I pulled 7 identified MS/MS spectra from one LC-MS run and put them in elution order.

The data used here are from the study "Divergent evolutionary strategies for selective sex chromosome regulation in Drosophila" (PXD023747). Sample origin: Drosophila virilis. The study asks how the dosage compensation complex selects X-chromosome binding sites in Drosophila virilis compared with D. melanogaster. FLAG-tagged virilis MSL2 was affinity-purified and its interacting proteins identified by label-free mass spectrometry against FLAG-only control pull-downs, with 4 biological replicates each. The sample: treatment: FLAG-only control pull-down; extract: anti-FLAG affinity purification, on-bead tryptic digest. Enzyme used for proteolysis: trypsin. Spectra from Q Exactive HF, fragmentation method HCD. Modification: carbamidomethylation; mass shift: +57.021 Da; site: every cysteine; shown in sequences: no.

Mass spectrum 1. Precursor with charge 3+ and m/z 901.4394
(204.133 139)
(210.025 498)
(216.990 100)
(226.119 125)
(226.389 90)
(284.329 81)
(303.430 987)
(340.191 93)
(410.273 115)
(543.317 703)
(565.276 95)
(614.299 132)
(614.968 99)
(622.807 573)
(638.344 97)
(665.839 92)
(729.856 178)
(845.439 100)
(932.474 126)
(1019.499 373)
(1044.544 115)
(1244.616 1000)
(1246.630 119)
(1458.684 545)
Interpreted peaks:
| m/z | ion |
|---|---|
| 204.133 | y2 |
| 226.119 | PQ internal |
| 410.273 | b4 |
| 543.317 | y5 |
| 565.276 | y11-H2O(2+) |
| 614.299 | y12-NH3(2+) |
| 622.807 | y12(2+) |
| 729.856 | b13(2+) |
| 845.439 | y8 |
| 932.474 | y9 |
| 1019.499 | y10 |
| 1044.544 | b9 |
| 1244.616 | y12 |
| 1458.684 | b13 |
Rank 1: KPAIFDKDEPDMAPQSSSSQPLEGK
Confidence: very likely
Runners-up: none
Chemical formula: C116H184N30O42S
Mass error: +2.2 ppm
Taxon: Drosophila virilis

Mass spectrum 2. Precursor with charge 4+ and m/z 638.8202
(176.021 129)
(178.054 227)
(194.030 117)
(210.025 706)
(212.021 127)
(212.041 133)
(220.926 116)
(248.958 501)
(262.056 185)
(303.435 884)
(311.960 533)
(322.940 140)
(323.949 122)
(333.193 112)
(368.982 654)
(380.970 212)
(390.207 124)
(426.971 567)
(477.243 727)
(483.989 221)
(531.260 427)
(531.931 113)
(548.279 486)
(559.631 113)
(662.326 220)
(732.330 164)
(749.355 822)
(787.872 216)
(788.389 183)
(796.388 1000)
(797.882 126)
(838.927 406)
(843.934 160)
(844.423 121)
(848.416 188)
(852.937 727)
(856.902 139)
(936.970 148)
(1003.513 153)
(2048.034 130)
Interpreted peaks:
| m/z | ion |
|---|---|
| 333.193 | y3 |
| 390.207 | y4 |
| 477.243 | y5 |
| 531.260 | b13(3+) |
| 548.279 | y6 |
| 662.326 | y7 |
| 732.330 | y8-NH3 |
| 749.355 | y8 |
| 787.872 | b13-NH3(2+) |
| 796.388 | b13(2+) |
| 843.934 | b14-H2O(2+) |
| 844.423 | b14-NH3(2+) |
| 848.416 | y9 |
| 852.937 | b14(2+) |
| 936.970 | b16-H2O(2+) |
Rank 1: SRRDYRPMELETGLVSNASGSAR
Confidence: very likely
Runners-up: none
Chemical formula: C104H174N36O37S
Mass error: -1.7 ppm
Taxon: Drosophila virilis

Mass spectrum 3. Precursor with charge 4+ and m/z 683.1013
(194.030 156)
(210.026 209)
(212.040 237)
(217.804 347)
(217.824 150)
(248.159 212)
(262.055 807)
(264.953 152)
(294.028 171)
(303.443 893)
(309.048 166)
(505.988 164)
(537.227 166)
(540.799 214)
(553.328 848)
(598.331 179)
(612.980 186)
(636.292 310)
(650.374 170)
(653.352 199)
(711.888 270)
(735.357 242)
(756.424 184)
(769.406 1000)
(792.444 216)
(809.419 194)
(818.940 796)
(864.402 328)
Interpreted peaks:
| m/z | ion |
|---|---|
| 248.159 | y2 |
| 537.227 | b5 |
| 598.331 | y12(2+) |
| 636.292 | b6 |
| 650.374 | y6 |
| 653.352 | y13-H2O(2+) |
| 711.888 | y14(2+) |
| 735.357 | b7 |
| 769.406 | y15(2+) |
| 792.444 | y8 |
| 818.940 | y16(2+) |
| 864.402 | b8 |
Rank 1: GNPHMVVETQVDVQSTSKAATSTITK
Confidence: very likely
Runners-up: none
Chemical formula: C114H193N33O42S
Mass error: +2.2 ppm
Taxon: Drosophila virilis

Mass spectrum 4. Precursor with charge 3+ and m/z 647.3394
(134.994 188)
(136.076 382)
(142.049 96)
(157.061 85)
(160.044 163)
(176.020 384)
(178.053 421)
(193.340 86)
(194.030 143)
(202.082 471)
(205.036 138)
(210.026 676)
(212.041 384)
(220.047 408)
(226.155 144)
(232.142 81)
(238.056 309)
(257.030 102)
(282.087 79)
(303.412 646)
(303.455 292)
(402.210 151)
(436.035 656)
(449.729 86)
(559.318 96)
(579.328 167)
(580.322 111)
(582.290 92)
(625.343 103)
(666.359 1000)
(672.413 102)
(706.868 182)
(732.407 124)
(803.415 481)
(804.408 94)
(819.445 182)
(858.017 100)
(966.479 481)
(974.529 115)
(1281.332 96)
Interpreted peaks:
| m/z | ion |
|---|---|
| 136.076 | Y immonium |
| 202.082 | b2 |
| 232.142 | y2 |
| 402.210 | y7(2+) |
| 579.328 | y5 |
| 625.343 | y11(2+) |
| 666.359 | y6 |
| 706.868 | y12(2+) |
| 803.415 | y7 |
| 819.445 | y14(2+) |
| 966.479 | y8 |
| 974.529 | b9 |
Rank 1: SNTPKYGLIYHSSFIGR
Confidence: near certain
Runners-up: none
Chemical formula: C89H134N24O25
Mass error: +0.6 ppm
Taxon: Drosophila virilis

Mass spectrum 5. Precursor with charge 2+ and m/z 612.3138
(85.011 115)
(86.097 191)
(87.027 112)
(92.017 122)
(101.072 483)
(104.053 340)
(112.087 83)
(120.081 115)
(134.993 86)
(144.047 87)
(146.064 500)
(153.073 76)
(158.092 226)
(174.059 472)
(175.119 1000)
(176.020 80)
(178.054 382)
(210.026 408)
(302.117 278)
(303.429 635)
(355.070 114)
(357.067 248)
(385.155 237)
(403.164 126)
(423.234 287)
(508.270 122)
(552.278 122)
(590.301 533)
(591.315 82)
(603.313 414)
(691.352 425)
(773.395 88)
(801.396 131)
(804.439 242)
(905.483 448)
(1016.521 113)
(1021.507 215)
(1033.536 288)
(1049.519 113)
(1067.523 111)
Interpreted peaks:
| m/z | ion |
|---|---|
| 86.097 | L/I immonium |
| 101.072 | Q immonium |
| 104.053 | M immonium |
| 112.087 | R-NH3 immonium |
| 120.081 | F immonium |
| 146.064 | a1 |
| 158.092 | y1-NH3 |
| 174.059 | b1 |
| 175.119 | y1 |
| 302.117 | b2 |
| 385.155 | b3-H2O |
| 403.164 | b3 |
| 423.234 | y3 |
| 552.278 | y4 |
| 603.313 | parent-H2O(2+) |
| 691.352 | y5-NH3 |
| 773.395 | a6 |
| 801.396 | b6 |
| 804.439 | y6-NH3 |
| 905.483 | y7-NH3 |
| 1033.536 | y8-NH3 |
| 1049.519 | b8 |
Rank 1: [+42.0106]-MQTLREFTR
Confidence: near certain
Runners-up: none
Chemical formula: C52H86N16O16S
Mass error: +0.2 ppm
Taxon: Drosophila virilis

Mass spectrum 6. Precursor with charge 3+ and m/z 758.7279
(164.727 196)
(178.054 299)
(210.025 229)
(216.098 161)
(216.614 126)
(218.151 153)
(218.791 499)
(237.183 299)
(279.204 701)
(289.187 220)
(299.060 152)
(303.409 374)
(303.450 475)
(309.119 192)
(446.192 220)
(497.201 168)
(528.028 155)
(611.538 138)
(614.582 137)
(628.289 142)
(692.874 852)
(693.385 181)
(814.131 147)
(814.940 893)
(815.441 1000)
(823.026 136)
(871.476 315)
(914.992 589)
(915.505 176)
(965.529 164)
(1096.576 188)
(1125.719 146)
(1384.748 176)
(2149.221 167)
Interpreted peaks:
| m/z | ion |
|---|---|
| 218.151 | y2 |
| 289.187 | y3 |
| 446.192 | b4 |
| 628.289 | b6-H2O |
| 692.874 | y13(2+) |
| 814.940 | y15(2+) |
| 815.441 | y15(2+) 13C |
| 871.476 | b16(2+) |
| 914.992 | y17(2+) |
| 965.529 | y18(2+) |
| 1384.748 | y13 |
Rank 1: [+42.0106]-STNTSIIMPGERVTIVEDAAK
Confidence: very likely
Runners-up: none
Chemical formula: C96H164N26O35S
Mass error: +2.0 ppm
Taxon: Drosophila virilis

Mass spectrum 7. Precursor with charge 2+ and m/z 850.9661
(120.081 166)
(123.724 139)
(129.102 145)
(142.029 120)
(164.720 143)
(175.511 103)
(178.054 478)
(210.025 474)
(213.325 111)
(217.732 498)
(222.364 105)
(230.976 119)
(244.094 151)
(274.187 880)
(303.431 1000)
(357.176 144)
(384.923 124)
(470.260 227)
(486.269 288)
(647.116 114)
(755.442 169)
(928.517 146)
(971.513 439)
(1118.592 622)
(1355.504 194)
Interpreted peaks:
| m/z | ion |
|---|---|
| 120.081 | F immonium |
| 274.187 | y2 |
| 357.176 | INE internal |
| 470.260 | b4 |
| 486.269 | y4 |
| 755.442 | y7 |
| 971.513 | y9 |
| 1118.592 | y10 |
Rank 1: LINEIFSEAVVPDVR
Confidence: very likely
Runners-up: none
Chemical formula: C77H125N19O24
Mass error: +1.9 ppm
Taxon: Drosophila virilis